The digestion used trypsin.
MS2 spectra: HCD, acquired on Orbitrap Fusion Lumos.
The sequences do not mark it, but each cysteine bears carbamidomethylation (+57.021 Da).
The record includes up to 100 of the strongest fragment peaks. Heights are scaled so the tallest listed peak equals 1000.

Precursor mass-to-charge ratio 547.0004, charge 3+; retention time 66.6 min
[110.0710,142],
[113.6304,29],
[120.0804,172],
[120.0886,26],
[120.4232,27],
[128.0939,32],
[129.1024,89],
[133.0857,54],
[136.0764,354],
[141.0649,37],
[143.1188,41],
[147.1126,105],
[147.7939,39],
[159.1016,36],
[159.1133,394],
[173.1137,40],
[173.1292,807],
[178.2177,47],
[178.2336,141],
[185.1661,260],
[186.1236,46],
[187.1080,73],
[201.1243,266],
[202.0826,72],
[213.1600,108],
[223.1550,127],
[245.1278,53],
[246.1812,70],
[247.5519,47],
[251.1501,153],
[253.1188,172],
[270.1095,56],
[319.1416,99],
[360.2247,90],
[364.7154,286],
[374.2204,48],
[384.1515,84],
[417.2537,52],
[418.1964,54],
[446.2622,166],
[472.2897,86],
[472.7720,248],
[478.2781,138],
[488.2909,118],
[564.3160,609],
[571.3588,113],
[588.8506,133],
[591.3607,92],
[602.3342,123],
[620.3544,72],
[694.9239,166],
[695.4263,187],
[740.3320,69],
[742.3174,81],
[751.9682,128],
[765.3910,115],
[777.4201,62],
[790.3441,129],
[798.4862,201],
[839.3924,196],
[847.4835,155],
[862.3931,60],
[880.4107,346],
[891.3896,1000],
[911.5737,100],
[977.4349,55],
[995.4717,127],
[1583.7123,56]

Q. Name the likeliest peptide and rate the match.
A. HLLVGAHLNIVVTPR (99%)

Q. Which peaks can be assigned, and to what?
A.
364.7154: b7++
798.4862: y7
695.4263: y13++ M+1
694.9239: y13++
251.1501: b2
110.0710: imm. H
478.2781: b9++
588.8506: y11++
223.1550: a2
571.3588: y5
911.5737: y8
591.3607: b6
472.2897: y4

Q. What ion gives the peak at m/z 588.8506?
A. m/z 588.8506 is y11++: the last 11 residues (GAHLNIVVTPR), charge 2+.

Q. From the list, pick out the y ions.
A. y4, y5, y7, y8, y11 and y13.